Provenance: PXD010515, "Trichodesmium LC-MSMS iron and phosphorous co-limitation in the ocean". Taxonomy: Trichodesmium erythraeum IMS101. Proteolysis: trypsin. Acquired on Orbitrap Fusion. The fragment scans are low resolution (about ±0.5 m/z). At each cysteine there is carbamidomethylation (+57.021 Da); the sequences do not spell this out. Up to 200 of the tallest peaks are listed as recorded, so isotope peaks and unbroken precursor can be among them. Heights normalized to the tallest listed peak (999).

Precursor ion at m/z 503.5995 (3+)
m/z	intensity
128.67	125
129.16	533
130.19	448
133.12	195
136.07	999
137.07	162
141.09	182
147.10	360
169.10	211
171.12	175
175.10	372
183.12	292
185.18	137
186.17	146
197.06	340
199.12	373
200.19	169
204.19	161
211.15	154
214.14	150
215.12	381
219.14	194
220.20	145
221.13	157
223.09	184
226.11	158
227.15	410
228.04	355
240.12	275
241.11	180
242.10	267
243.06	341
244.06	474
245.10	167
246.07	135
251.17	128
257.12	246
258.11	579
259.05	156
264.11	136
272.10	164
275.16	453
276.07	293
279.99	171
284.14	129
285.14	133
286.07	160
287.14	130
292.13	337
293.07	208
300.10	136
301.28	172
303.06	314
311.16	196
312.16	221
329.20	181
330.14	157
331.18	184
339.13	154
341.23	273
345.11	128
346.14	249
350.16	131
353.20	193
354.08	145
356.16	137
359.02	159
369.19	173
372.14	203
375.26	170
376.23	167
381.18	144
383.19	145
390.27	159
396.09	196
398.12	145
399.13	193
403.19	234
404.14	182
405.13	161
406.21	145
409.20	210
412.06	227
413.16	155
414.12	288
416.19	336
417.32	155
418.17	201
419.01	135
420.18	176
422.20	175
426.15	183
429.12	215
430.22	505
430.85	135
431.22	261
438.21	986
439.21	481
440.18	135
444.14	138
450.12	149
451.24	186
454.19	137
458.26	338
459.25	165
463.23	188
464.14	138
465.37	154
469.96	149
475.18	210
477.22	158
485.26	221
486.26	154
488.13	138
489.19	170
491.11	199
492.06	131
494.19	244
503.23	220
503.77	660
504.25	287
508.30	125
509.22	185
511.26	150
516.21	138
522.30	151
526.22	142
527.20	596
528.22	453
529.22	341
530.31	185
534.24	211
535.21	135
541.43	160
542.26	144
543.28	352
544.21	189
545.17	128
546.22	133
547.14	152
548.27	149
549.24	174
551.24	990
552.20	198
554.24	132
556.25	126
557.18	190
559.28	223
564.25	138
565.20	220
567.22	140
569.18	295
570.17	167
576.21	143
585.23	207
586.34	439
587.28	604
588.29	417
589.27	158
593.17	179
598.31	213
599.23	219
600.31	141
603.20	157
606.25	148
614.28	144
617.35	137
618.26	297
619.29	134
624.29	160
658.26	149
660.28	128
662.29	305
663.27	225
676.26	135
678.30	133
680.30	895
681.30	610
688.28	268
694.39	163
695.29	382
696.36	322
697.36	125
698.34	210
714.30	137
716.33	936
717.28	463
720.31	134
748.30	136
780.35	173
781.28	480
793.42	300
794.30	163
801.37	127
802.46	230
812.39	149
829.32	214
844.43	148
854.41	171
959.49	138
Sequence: KLSEEELEIYQK [confident]
PTMs: none
Calculated monoisotopic mass: 1507.7770 Da
Mass error: -0.2 ppm
Explained intensity: 18%
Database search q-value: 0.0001
Source protein: Chaperone DnaJ-like (Tery_4013, Q10XJ1)
Protein positions: 307-318
Fragment annotation: 147.10: y1; 275.16: y2; 438.21: y3; 551.24: y4; 680.30: y5; 793.42: y6; 242.10: b2; 329.20: b3; 458.26: b4; 587.28: b5; 716.33: b6; 829.32: b7; 214.14: a2; 136.07: imm Y; 552.20: y4 iso1; 717.28: b6 iso1; 794.30: y6 iso1